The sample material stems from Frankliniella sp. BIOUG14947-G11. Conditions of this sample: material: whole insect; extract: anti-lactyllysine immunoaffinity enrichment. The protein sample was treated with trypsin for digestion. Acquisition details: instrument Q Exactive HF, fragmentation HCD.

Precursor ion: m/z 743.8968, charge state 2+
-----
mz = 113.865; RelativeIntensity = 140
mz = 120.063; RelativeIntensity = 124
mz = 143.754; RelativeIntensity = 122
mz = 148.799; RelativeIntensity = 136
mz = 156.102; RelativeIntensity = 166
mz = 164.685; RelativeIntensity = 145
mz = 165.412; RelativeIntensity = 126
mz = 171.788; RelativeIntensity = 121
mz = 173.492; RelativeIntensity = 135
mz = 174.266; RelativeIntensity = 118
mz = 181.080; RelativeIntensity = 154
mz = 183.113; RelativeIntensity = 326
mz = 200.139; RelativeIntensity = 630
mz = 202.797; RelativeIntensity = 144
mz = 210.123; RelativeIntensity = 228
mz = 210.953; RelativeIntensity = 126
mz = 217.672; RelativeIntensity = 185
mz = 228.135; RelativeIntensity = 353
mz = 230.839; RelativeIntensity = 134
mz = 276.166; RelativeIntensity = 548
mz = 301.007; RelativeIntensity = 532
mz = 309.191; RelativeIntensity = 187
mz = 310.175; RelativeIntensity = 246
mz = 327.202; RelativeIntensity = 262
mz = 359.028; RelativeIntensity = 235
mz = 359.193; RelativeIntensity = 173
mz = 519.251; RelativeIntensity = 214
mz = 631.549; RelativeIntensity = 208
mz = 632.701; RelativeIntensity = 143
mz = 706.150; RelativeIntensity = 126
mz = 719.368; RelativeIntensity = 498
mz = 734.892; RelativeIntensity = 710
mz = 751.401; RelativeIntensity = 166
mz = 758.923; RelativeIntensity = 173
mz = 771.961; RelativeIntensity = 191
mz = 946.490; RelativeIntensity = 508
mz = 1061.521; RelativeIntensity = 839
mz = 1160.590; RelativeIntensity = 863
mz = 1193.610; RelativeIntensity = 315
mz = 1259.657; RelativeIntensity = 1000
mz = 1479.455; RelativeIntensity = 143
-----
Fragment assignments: 276.17: y2; 519.25: y4; 719.37: y5; 946.49: y7; 1061.52: y8; 1160.59: y9; 1259.66: y10; 228.14: b2; 327.20: b3; 210.12: b2-H2O; 309.19: b3-H2O; 310.18: b3-NH3; 751.40: b7-NH3; 1193.61: b10-H2O; 200.14: a2; 734.89: p-H2O++
Top hit: QVVVDNLK(+72.02)QDTR - probable
Calculated mass: 1485.7787 Da
Intensity explained: 64%
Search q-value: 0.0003
Neutral mass: 1485.779 Da
Residues the ladder does not order: Q1-V2, N6-L7, Q9-D10, T11-R12